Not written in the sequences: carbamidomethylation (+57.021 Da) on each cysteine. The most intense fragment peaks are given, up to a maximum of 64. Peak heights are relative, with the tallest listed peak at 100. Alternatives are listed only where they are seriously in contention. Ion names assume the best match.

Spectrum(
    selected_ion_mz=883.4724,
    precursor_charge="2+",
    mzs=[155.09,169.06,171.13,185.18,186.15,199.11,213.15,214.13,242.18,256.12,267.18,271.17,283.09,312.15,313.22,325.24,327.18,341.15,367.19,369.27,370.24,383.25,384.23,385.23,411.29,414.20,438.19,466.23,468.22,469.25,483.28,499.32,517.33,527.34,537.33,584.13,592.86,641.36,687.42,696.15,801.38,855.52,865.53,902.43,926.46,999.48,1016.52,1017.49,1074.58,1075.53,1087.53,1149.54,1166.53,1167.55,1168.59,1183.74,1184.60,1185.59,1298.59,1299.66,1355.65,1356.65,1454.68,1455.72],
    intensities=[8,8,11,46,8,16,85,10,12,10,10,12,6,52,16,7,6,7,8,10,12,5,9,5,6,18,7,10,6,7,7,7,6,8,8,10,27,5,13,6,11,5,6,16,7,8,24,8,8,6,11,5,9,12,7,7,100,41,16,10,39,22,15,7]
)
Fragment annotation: 155.09 [y1+], 242.18 [y2+], 313.22 [y3+], 414.20 [y4+], 527.34 [y5+], 687.42 [y6+], 801.38 [y7+], 902.43 [y8+], 1016.52 [y9+], 1087.53 [y10+], 1184.60 [y11+], 592.86 [y11++], 1298.59 [y12+], 1355.65 [y13+], 1454.68 [y14+], 213.15 [b2+], 312.15 [b3+], 411.29 [b4+], 468.22 [b5+], 999.48 [y9-NH3+], 1166.53 [y11-H2O+], 1167.55 [y11-NH3+], 185.18 [a2+], 383.25 [a4+], 1017.49 [y9+ iso1], 1168.59 [y11-NH3+ iso1], 1185.59 [y11+ iso1], 1299.66 [y12+ iso1], 1356.65 [y13+ iso1], 1455.72 [y14+ iso1]
Best candidate: VIVVGNPANTNCLTASK[Label:13C(6)15N(2)]
Chance of being right: 0.99
Runners-up: n/a
PTMs: a heavy SILAC label on K17
Chemical formula: C68[13C]6H128N20[15N]2O25S
Monoisotopic mass: 1764.9284 Da
Error: +1.1 ppm
Matched intensity: 71%
Species: Homo sapiens
Neutral mass: 1764.930 Da

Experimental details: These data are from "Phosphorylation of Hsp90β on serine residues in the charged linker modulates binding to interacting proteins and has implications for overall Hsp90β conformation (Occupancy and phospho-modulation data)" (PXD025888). The sample was prepared from Homo sapiens. The peptides were measured on Orbitrap Fusion. Fragment m/z values are accurate only to about 0.5.